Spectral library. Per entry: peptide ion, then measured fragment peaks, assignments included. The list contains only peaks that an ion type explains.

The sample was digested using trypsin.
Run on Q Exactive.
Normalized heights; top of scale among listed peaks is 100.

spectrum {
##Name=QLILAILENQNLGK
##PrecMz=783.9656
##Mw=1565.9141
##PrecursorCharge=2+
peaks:
(101.07, 25.9) (a1)
(102.06, 11.2) (imm E)
(129.10, 50.2) (y1-H2O)
(130.09, 14.2) (y1-NH3)
(147.11, 17.3) (y1)
(157.13, 11.3) (internal LA-CO)
(185.13, 8.2) (internal LA)
(199.18, 27.8) (internal LI-CO)
(204.13, 29.1) (y2)
(214.16, 92.8) (a2)
(224.14, 40.3) (b2-H2O)
(227.17, 15.0) (internal LI)
(228.13, 9.2) (internal NL)
(242.15, 100.0) (b2)
(243.11, 17.1) (internal NQ)
(298.21, 10.0) (internal ILA)
(337.22, 26.9) (b3-H2O)
(338.21, 34.7) (b3-NH3)
(355.23, 84.0) (b3)
(431.26, 9.1) (y4)
(451.29, 36.0) (b4-NH3)
(521.35, 12.2) (b5-H2O)
(522.34, 20.0) (b5-NH3)
(539.36, 17.5) (b5)
(634.43, 10.3) (b6-H2O)
(673.36, 38.8) (y6)
(802.41, 59.8) (y7)
(915.49, 80.4) (y8)
(1028.56, 65.8) (y9)
(1099.61, 69.9) (y10)
(1212.69, 57.2) (y11)
(1325.80, 28.9) (y12)
}
Confidence in the match: 99%

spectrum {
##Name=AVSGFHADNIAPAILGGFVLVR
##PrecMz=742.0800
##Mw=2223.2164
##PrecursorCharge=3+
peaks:
(110.07, 3.6) (imm H)
(120.08, 30.7) (imm F)
(141.10, 16.9) (internal AP-CO)
(143.12, 18.0) (a2)
(169.10, 38.1) (internal AP)
(171.11, 11.9) (b2)
(175.12, 26.7) (y1)
(240.13, 6.5) (b3-H2O)
(282.18, 29.1) (internal IAP)
(361.19, 4.9) (internal GGFV)
(506.75, 6.0) (b10++)
(590.79, 6.1) (b12++)
(670.34, 4.5) (b7)
(690.43, 20.1) (y6)
(747.45, 100.0) (y7)
(860.53, 55.0) (y8)
(899.40, 36.3) (b9)
(973.62, 16.1) (y9)
(1044.66, 12.4) (y10)
(1141.71, 48.6) (y11)
(1251.61, 15.9) (b13)
}
Confidence in the match: 99%

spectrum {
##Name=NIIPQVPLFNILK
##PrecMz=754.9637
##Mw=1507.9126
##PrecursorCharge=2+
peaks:
(101.07, 1.7) (imm Q)
(120.08, 8.3) (imm F)
(129.10, 6.8) (y1-H2O)
(130.09, 2.2) (y1-NH3)
(147.11, 8.4) (y1)
(183.15, 1.5) (internal IP-CO)
(198.12, 2.6) (internal PQ-CO)
(200.14, 100.0) (a2)
(211.14, 2.7) (internal IP)
(226.12, 38.3) (internal PQ)
(228.13, 95.5) (b2)
(260.20, 6.4) (y2)
(323.21, 2.8) (b3-H2O)
(325.19, 25.8) (internal PQV)
(341.22, 19.1) (b3)
(358.21, 2.2) (internal PLF)
(375.20, 1.6) (internal LFN)
(472.25, 10.2) (internal PLFN)
(487.32, 5.7) (y4)
(535.32, 2.3) (internal PQVPL)
(584.86, 10.9) (y10++)
(634.39, 6.9) (y5)
(682.39, 2.9) (internal PQVPLF)
(698.42, 6.0) (internal PLFNIL)
(747.48, 2.3) (y6)
(827.50, 1.9) (y7-NH3)
(844.53, 63.7) (y7)
(943.60, 14.1) (y8)
(1054.63, 2.3) (y9-NH3)
(1071.65, 2.8) (y9)
(1168.71, 56.3) (y10)
(1281.79, 3.0) (y11)
}
Confidence in the match: 99%